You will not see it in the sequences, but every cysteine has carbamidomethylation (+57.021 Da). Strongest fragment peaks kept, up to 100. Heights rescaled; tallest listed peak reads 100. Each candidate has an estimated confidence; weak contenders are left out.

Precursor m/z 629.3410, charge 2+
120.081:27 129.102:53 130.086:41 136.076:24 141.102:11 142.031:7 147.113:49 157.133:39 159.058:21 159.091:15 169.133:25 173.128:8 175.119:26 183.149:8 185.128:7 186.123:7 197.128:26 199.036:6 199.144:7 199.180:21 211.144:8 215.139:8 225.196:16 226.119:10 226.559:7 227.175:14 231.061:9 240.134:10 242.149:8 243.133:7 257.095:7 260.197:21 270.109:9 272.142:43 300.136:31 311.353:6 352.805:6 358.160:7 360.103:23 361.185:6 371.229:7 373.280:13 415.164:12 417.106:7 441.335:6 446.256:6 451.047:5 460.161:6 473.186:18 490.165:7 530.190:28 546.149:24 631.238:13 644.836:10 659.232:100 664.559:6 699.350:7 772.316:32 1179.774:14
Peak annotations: 129.10 is y1-18, 130.09 is y1-17, 147.11 is y1, 260.20 is y2, 272.14 is a2, 300.14 is b2, 358.16 is internal DEL, 360.10 is internal DDE, 373.28 is y3, 415.16 is b3, 473.19 is internal DDEL, 530.19 is b4, 631.24 is a5, 659.23 is b5, 772.32 is b6
Top hit: [Delta:H(2)C(2)]-ICDDELILIK, 90%
Modifications: an acetaldehyde adduct on the N-terminus
Mass error: -0.9 ppm
Bond coverage: 8 of 9
Organism: Homo sapiens
Stretches of unproven order: I1-C2

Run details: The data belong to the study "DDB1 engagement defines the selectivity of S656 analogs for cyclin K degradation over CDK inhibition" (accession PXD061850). Derived from Homo sapiens. The sample: strain: OCI-AML5; material: cells. The digesting enzyme was trypsin. Instrument: Q Exactive HF (fragmentation by HCD).